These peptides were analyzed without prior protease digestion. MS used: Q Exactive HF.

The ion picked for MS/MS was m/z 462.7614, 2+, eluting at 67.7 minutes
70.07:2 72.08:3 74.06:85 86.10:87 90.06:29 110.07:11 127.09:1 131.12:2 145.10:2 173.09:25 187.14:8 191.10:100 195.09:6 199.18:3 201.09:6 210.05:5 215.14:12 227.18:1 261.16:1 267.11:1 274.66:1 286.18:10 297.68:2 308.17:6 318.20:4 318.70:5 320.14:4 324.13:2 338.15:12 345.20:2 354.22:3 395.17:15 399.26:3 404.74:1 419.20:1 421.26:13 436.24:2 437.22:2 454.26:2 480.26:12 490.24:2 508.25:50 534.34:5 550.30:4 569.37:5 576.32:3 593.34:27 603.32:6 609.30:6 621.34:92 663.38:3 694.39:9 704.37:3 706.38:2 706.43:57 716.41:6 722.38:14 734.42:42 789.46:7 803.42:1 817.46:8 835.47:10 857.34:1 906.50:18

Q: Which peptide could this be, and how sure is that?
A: AEHGLLLTA
Match confidence: 99%
Alternatives: n/a

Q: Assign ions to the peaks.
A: y1 +A at 90.06 | y2 +T at 191.10 | b2 +AE at 201.09 | b3 +H at 338.15 | b4 +G at 395.17 | b5 +L at 508.25 | b6 +L at 621.34 | b7 +L at 734.42 | b8 +T at 835.47 | y3-18 at 286.18 | y4-18 at 399.26 | y6-18 at 569.37 | y7-18 at 706.43 | b3-18 at 320.14 | b5-18 at 490.24 | b6-18 at 603.32 | b7-18 at 716.41 | b8-18 at 817.46 | a2 at 173.09 | a5 at 480.26 | a6 at 593.34 | int. LT-28 at 187.14 | int. HG at 195.09 | int. LL-28 at 199.18 | int. LT at 215.14 | int. LL at 227.18 | int. EH at 267.11 | int. HGL at 308.17 | int. EHG at 324.13 | int. HGLL at 421.26 | int. EHGL at 437.22 | imm(T) at 74.06 | imm(L/I) at 86.10 | imm(H) at 110.07

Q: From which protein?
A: Obscurin-like protein 1 (OBSL1, O75147), residues 65 to 73.